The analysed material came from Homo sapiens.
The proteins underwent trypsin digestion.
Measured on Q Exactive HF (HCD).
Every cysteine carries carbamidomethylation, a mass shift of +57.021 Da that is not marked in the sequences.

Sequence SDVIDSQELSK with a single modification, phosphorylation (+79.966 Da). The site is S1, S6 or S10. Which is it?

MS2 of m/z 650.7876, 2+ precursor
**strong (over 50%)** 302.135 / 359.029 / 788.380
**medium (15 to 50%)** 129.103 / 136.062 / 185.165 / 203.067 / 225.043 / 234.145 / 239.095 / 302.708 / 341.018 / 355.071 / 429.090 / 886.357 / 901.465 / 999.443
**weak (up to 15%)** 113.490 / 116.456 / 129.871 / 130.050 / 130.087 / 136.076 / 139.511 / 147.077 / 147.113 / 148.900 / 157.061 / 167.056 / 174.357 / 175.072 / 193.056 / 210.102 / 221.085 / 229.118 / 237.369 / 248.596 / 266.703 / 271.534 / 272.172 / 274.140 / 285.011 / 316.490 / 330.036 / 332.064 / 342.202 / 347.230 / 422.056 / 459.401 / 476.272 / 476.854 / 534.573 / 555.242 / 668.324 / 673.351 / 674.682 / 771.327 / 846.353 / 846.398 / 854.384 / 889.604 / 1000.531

The assignment to S6 agrees with y2 at 234.145, y3 at 347.230 and y4 at 476.272, while the assignment to S10 does not. Supporting ion data: b2 at 203.067, b3 at 302.135 and y7 at 886.357. Fit: S6, not S1. Position of the modification: S6. Written out: SDVIDS[Phospho]QELSK.

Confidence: 99%
Labelled peaks: {"129.103": "y1-H2O", "130.087": "y1-NH3", "147.113": "y1", "175.072": "a2", "203.067": "b2", "229.118": "int(ID)", "234.145": "y2", "274.140": "a3", "302.135": "b3", "347.230": "y3", "476.272": "y4", "673.351": "y6-H3PO4", "771.327": "y6", "788.380": "y7-H3PO4", "886.357": "y7", "901.465": "y8-H3PO4", "999.443": "y8", "1000.531": "y9-H3PO4"}